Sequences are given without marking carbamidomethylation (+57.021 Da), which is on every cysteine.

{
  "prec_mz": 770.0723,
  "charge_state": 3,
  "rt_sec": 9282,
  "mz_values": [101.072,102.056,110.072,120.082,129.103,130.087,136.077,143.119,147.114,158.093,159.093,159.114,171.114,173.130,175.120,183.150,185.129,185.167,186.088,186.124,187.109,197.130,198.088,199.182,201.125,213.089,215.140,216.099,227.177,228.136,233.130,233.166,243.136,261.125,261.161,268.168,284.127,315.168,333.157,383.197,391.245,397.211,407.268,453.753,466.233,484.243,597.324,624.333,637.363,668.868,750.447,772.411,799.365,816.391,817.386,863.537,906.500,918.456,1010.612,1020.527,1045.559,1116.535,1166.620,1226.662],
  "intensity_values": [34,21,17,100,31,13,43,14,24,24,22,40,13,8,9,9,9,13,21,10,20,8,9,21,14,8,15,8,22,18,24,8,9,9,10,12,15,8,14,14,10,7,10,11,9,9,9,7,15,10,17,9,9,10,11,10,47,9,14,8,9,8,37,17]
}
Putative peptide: NAFSPDALLNVPYPGLDTLYK [good, 90%]
PTMs: none; Monoisotopic mass: 2307.1787 Da; Mass error: +7.1 ppm; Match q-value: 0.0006; Protein match: Medium-chain fatty acid-CoA ligase (FAA21, A0A1D8PJI7); Species: Candida albicans
Assignments: 147.114: y1 | 906.500: y8 | 453.753: y8^2 | 1166.620: y10 | 186.088: b2 | 333.157: b3 | 816.391: b8 | 129.103: y1-18 | 130.087: y1-17 | 799.365: b8-17 | 158.093: a2 | 268.168: PGL internal | 284.127: PDA internal | 383.197: PGLD internal | 397.211: PDAL internal | 484.243: PGLDT internal | 597.324: PGLDTL internal | 120.082: immonium F | 136.077: immonium Y
Probable co-eluting peptide: SVQSEFILTEFLK [z=2] - 187.109: b2 | 315.168: b3 | 407.268: y3 | 637.363: y5 | 750.447: y6

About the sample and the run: The sample was sourced from Candida albicans. Sample conditions: material: isolated mitochondria; extract: FASP trypsin digest. Peptides were generated by digestion with trypsin. Fragmentation by HCD; spectra measured on LTQ Orbitrap Elite.